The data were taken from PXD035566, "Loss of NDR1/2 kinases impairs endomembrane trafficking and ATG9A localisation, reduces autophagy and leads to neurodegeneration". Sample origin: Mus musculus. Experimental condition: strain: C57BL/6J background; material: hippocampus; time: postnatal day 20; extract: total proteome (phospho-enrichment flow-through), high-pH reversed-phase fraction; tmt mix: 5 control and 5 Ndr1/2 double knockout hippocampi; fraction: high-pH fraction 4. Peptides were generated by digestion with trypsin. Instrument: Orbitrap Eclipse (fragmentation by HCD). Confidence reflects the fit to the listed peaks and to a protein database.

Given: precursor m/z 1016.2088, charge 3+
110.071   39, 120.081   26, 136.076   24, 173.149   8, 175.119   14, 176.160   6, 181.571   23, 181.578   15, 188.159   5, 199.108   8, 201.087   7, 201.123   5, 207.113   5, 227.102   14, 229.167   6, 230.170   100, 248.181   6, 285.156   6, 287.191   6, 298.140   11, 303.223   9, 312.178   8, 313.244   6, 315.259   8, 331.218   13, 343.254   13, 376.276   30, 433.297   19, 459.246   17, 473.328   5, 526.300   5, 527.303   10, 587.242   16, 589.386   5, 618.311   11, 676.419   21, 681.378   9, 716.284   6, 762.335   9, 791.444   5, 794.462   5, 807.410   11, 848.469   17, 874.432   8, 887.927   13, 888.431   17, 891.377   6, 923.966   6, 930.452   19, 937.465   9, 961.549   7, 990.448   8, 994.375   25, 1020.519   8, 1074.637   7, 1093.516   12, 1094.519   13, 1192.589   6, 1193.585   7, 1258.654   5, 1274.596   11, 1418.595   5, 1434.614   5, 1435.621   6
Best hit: (+42.01)-GTRDDEYDYLFK(+229.16)VVLIGDSGVGK(+229.16)
How sure: very strong, 99%
Elemental formula: C132[13C]8H218N30[15N]2O43
Precursor mass error: -0.6 ppm
Share of listed intensity explained: 45%
Cleavages seen: 14 of 22
Stretches of unproven order: G1-T2, R3-D5, Y7-D8, Y9-K12, G20-V21
Fragment matches:
110.071   39 none, 120.081   26 immonium F, 136.076   24 immonium Y, 173.149   8 none, 175.119   14 none, 176.160   6 none, 181.571   23 none, 181.578   15 none, 188.159   5 none, 199.108   8 none, 201.087   7 b2, 201.123   5 none, 207.113   5 none, 227.102   14 none, 229.167   6 none, 230.170   100 intact tag, 248.181   6 none, 285.156   6 none, 287.191   6 none, 298.140   11 none, 303.223   9 none, 312.178   8 none, 313.244   6 none, 315.259   8 none, 331.218   13 none, 343.254   13 none, 376.276   30 y1, 433.297   19 y2, 459.246   17 none, 473.328   5 none, 526.300   5 none, 527.303   10 none, 587.242   16 b5, 589.386   5 y4, 618.311   11 none, 676.419   21 y5, 681.378   9 none, 716.284   6 b6, 762.335   9 none, 791.444   5 y6, 794.462   5 none, 807.410   11 none, 848.469   17 y7, 874.432   8 none, 887.927   13 b12(2+), 888.431   17 b12(2+) isotope, 891.377   6 none, 923.966   6 none, 930.452   19 none, 937.465   9 b13(2+), 961.549   7 y8, 990.448   8 none, 994.375   25 b8, 1020.519   8 none, 1074.637   7 y9, 1093.516   12 none, 1094.519   13 none, 1192.589   6 none, 1193.585   7 none, 1258.654   5 none, 1274.596   11 none, 1418.595   5 none, 1434.614   5 none, 1435.621   6 none